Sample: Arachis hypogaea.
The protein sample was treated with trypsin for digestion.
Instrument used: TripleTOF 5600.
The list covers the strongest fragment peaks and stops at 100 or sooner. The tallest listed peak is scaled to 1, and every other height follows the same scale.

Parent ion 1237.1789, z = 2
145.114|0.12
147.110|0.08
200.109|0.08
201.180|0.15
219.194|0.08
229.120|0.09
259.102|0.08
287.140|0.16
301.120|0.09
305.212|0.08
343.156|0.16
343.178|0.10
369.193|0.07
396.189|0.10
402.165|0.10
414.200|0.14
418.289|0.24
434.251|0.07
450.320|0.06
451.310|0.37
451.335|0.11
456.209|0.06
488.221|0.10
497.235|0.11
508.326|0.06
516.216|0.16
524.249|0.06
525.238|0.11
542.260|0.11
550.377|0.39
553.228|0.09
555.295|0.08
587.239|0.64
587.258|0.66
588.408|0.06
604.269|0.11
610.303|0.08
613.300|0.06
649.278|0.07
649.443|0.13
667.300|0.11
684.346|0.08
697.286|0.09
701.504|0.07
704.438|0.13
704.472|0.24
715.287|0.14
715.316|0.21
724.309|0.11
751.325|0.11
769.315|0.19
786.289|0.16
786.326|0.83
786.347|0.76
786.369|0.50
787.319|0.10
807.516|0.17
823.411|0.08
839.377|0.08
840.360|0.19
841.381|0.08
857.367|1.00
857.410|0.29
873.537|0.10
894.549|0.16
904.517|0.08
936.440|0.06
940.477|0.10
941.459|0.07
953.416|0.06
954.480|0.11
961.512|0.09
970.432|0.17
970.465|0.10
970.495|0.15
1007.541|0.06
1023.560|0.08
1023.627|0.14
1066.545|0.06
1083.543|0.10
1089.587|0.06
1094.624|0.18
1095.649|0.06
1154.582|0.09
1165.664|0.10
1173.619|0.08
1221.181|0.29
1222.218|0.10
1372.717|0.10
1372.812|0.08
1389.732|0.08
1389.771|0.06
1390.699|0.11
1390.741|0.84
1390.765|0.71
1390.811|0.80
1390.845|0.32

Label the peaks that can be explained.
b_2+ at 287.140, whole tag at 305.212, int(LDN) at 343.156, b_3+ at 402.165, y_1+ at 451.310, int(PQAAE) at 497.235, b_4+ at 516.216, y_2+ at 550.377, b_5+ at 587.258, y_3+ at 649.443, b_6-H2O+ at 697.286, b_6+ at 715.316, b_7-NH3+ at 769.315, b_7+ at 786.347, y_5+ at 807.516, b_8-H2O+ at 839.377, b_8-NH3+ at 840.360, b_8+ at 857.367, y_6+ at 894.549, b_9-NH3+ at 953.416, b_9+ at 970.465, b_10-NH3+ at 1066.545, b_10+ at 1083.543, y_8+ at 1094.624, y_9+ at 1165.664, y_11+ at 1390.765

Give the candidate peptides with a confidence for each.
(ac)-MLDNAQAAILPQAAESGTVVK(itraq8)
Estimated probability: 0.99

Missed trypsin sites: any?
None.

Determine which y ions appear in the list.
y1, y2, y3, y5, y6, y8, y9 and y11.

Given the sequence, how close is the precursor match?
Error +9.4 ppm vs. calculated m/z 1237.1673.

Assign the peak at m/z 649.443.
m/z 649.443 is y_3+: the last 3 residues (VVK), charge 1+.